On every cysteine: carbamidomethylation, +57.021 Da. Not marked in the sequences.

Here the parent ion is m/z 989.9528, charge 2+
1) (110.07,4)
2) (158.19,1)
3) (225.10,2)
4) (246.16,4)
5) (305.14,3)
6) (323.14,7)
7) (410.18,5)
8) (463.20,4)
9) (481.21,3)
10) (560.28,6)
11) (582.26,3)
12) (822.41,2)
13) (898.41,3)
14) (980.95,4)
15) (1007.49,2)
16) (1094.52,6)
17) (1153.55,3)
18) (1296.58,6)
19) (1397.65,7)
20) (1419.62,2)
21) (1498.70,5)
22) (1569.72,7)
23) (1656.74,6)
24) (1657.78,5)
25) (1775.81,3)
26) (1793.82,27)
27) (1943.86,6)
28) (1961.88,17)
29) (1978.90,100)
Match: NAHSATTW[+15.9949]SGQYVGGAEAR
Match confidence: 0.90
Other possibilities: n/a
Modifications: oxidation on W8
Share of listed intensity explained: 86%
Protein: Streptavidin (P22629)
Position in protein: 109-127
Species: Streptomyces avidinii
Neutral mass: 1977.891 Da
Identified fragments: [(246.16, "y2"), (560.28, "y6"), (822.41, "y8"), (1007.49, "y10"), (1094.52, "y11"), (1296.58, "y12"), (1397.65, "y13"), (1498.70, "y14"), (1569.72, "y15"), (1656.74, "y16"), (1793.82, "y17"), (323.14, "b3"), (410.18, "b4"), (481.21, "b5"), (582.26, "b6"), (1419.62, "b13"), (1775.81, "y17-H2O"), (305.14, "b3-H2O"), (463.20, "b5-H2O"), (980.95, "parent-H2O++"), (1978.90, "parent"), (225.10, "internal HS"), (110.07, "imm H")]

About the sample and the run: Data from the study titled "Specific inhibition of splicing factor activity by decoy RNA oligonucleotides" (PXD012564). Organism of origin: Homo sapiens. Recorded for this sample: strain: HEK293; material: nuclear extract; extract: biotinylated RNA oligonucleotide pull-down. Digestion: trypsin. The experiment used Q Exactive as its mass spectrometer. Processing: isotope clusters collapsed and converted to charge 1; other peaks left as measured.